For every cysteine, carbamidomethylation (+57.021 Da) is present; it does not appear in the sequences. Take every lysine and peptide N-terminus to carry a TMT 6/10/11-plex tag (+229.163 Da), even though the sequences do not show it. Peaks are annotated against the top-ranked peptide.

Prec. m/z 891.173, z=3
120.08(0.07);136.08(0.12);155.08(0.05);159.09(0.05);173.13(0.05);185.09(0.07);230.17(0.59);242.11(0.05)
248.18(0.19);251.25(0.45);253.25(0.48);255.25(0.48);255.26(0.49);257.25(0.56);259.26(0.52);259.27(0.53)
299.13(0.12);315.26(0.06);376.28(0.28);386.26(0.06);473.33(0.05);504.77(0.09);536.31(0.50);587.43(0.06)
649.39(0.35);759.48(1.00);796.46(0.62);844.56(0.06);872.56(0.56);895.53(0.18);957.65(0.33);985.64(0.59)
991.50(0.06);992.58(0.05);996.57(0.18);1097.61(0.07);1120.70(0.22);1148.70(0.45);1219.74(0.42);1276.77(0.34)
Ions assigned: 376.28 y1+ | 536.31 y2+ | 649.39 y3+ | 796.46 y4+ | 895.53 y5+ | 996.57 y6+ | 587.43 b1+ | 759.48 b3+ | 872.56 b4+ | 985.64 b5+ | 1148.70 b6+ | 1219.74 b7+ | 1276.77 b8+ | 844.56 a4+ | 957.65 a5+ | 155.08 GP internal | 185.09 PS internal | 242.11 GPS internal | 299.13 PSN internal | 120.08 immonium F | 136.08 immonium Y | 230.17 cleaved tag
Possible peptides:
- KGDLIYAGPSNTTVFLCK (0.99)
Mods: only the fixed ones
Molecular formula: C113[13C]12H202N25[15N]3O33S
Backbone bonds with an ion: 13 of 17
Organism: Mytilus galloprovincialis
Neutral mass: 2670.497 Da
Stretches of unproven order: G2-D3, P9-T12

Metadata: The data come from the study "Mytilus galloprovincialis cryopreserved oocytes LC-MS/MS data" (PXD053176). Biological source: Mytilus galloprovincialis. Sample details: material: oocytes; multiplexed conditions: seawater control, DMSO 1.5 M, ethylene glycol 1.5 M, each cryoprotectant with flash freezing or monitored slow freezing; fraction: 8. The proteins were cleaved with trypsin. The measurements were made on LTQ Orbitrap Elite.